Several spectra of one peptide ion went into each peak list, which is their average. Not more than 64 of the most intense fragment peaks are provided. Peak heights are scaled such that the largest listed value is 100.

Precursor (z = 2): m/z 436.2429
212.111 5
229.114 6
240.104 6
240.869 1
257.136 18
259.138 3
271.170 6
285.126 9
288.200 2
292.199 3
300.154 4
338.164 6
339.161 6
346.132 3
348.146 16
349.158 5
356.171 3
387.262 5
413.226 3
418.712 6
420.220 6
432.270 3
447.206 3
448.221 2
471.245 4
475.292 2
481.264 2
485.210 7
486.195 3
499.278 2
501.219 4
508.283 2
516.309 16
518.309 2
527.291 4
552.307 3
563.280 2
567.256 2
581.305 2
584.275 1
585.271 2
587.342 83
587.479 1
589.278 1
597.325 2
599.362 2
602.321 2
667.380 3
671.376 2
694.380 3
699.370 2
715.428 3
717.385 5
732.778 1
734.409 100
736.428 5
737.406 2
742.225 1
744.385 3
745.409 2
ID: HFAEVIR
Certainty: 98%
Formula: C40H62N12O10
Explained intensity: 71%
Cleavages seen: 5 of 6
Order not shown by the fragments: I6-R7
Annotation: 288.20 [y2], 387.26 [y3], 516.31 [y4], 587.34 [y5], 734.41 [y6], 285.13 [b2], 356.17 [b3], 485.21 [b4], 584.28 [b5], 271.17 [y2-NH3], 499.28 [y4-NH3], 717.39 [y6-NH3], 338.16 [b3-H2O], 257.14 [a2], 229.11 [EV internal], 300.15 [AEV internal], 348.15 [FAE internal]

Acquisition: organism=Zea mays. Fragmentation was done with CID.